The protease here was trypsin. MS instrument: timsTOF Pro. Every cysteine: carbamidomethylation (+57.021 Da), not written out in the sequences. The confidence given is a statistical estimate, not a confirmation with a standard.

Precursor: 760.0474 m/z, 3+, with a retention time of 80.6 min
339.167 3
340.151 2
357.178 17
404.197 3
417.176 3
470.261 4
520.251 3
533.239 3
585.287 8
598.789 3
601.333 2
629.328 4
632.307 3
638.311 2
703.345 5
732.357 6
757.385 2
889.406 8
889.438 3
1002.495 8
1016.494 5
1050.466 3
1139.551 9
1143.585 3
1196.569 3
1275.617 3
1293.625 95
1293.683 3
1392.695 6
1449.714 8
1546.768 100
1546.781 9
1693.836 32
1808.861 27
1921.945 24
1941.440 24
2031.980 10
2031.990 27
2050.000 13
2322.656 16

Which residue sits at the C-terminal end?
Lysine (K)

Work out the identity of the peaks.
1546.768	y15
1293.625	y12
1693.836	y16
1808.861	y17
2031.990	y19-H2O
1921.945	y18
357.178	b3
2050.000	y19
585.287	b5
889.406	y8
1002.495	y9
1449.714	y14
1392.695	y13
732.357	b6
703.345	y6
1016.494	y19-H2O 2+
470.261	b4
533.239	y4
339.167	b3-H2O
404.197	y3
632.307	y5
1275.617	y12-H2O
417.176	internal-DFPG
598.789	y11 2+
1196.569	y11
520.251	internal-PGHLD
340.151	b3-NH3
638.311	y12-H2O 2+

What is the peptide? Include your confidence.
DIQLDFPGVPGHLDAAVECPK (very high)

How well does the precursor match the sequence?
Theory gives m/z 760.0439; the error is then +4.6 ppm.

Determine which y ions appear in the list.
y3, y4, y5, y6, y8, y9, y11, y12, y13, y14, y15, y16, y17, y18 and y19.

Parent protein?
Hemopexin (hpxb, A0A674EBN8, Salmo trutta), residues 142 to 162.